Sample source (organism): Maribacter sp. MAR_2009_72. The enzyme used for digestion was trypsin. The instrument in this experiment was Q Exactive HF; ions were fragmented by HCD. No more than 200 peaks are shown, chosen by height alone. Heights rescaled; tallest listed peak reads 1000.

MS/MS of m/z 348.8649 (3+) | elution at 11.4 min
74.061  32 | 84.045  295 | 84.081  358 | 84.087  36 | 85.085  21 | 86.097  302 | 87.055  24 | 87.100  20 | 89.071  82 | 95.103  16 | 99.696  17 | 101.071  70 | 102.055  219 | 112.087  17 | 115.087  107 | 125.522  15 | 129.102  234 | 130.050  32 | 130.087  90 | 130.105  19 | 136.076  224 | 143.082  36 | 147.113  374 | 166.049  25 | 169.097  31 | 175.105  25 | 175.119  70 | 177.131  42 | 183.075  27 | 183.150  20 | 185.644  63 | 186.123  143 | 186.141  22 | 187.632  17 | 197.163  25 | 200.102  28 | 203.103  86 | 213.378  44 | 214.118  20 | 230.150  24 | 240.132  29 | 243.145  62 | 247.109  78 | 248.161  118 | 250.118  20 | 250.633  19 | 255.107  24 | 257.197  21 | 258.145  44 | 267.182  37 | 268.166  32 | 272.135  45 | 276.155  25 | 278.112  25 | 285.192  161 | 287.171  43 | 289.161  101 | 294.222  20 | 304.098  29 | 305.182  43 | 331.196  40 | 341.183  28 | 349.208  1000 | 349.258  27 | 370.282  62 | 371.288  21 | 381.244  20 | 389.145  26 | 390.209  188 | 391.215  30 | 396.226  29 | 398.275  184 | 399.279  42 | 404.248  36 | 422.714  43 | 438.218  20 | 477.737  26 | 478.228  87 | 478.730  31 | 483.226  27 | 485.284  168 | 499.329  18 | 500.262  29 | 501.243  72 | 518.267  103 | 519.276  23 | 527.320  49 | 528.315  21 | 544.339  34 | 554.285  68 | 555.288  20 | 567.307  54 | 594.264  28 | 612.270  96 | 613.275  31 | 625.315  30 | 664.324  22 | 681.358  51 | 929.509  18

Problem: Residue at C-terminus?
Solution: Residue: arginine (R).

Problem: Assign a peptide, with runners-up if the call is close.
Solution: KGVIEQTNR [99%]

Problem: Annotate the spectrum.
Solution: [(175.119, "y1"), (289.161, "y2"), (390.209, "y3"), (518.267, "y4"), (186.123, "b2"), (285.192, "b3"), (398.275, "b4"), (527.320, "b5"), (272.135, "y2-NH3"), (500.262, "y4-H2O"), (501.243, "y4-NH3"), (250.633, "y4-H2O^2"), (169.097, "b2-NH3"), (267.182, "b3-H2O"), (268.166, "b3-NH3"), (257.197, "a3"), (370.282, "a4"), (74.061, "imm. T"), (84.045, "imm. E-H2O"), (84.081, "imm. K-NH3"), (86.097, "imm. L/I"), (87.055, "imm. N"), (101.071, "imm. Q"), (102.055, "imm. E"), (112.087, "imm. R-NH3"), (85.085, "imm. K-NH3 isotope"), (87.100, "imm. L/I isotope"), (371.288, "a4 isotope"), (391.215, "y3 isotope"), (399.279, "b4 isotope")]

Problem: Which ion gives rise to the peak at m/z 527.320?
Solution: m/z: 527.320 | Ion: b5 | Description: the first 5 residues (KGVIE), charge 1+